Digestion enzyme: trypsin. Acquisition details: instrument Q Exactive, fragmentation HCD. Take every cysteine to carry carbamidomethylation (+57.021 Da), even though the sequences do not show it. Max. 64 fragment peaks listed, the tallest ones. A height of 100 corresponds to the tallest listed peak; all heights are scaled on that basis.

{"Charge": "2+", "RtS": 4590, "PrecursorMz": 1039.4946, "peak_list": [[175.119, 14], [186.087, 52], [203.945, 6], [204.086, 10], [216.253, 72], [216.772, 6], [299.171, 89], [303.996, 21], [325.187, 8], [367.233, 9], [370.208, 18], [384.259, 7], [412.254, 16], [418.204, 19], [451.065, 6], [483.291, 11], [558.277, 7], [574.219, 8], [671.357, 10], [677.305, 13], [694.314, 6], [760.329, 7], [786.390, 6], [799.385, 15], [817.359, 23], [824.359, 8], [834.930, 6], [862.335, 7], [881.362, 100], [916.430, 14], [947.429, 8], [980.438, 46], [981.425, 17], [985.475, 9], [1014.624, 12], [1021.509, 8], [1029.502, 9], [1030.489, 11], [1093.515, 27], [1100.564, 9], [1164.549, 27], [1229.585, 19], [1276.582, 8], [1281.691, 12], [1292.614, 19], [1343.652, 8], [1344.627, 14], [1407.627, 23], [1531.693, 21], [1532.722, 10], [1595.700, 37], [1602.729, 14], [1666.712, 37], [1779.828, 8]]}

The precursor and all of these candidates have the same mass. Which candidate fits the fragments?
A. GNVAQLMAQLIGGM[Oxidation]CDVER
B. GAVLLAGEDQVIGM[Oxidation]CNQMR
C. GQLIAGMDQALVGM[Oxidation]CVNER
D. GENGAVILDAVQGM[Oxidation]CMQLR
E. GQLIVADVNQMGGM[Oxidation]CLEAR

GQLIAGMDQALVGM[Oxidation]CVNER, labeled C. Count the b and y ions that match: 1 for A, 1 for B, 19 for C, 2 for D and 6 for E.

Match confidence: almost certain, 99%
Ions assigned: y1 at 175.119, b2 at 186.087, b3 at 299.171, a4 at 384.259, b4 at 412.254, y3 at 418.204, b5 at 483.291, b7 at 671.357, y5 at 677.305, b8 at 786.390, y7-CH4SO at 817.359, y7 at 881.362, y8-CH4SO at 916.430, y8 at 980.438, b10 at 985.475, precursor-H2O^2+ at 1030.489, y9 at 1093.515, y10 at 1164.549, y11 at 1292.614, y12 at 1407.627, y14-CH4SO at 1531.693, y14 at 1595.700, y15-CH4SO at 1602.729, y15 at 1666.712, y16 at 1779.828